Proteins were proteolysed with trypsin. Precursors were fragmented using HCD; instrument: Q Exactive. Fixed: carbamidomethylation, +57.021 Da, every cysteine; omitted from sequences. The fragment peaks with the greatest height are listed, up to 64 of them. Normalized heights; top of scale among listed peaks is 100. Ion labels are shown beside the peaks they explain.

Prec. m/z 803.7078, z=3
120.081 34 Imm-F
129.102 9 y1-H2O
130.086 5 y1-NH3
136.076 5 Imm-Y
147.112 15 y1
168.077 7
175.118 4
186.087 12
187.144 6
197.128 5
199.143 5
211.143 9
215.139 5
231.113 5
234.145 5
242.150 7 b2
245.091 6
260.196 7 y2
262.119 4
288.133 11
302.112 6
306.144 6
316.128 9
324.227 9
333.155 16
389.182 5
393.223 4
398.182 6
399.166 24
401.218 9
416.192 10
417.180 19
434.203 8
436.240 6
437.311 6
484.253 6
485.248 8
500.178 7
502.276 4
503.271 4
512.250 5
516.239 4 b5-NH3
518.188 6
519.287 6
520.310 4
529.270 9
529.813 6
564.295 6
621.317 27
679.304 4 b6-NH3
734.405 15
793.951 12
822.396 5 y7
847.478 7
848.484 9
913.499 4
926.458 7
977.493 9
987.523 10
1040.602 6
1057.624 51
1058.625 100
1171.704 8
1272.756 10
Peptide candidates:
1. QLSGFYVMPDTSFNFDNADLK | 90%
Molecular formula: C109H157N25O35S | Theoretical neutral mass: 2408.0995 Da | Precursor error: +0.9 ppm | Intensity explained: 14% | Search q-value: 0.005 | Residues whose order the peaks leave open: Q1-L2, S3-N14, F15-D19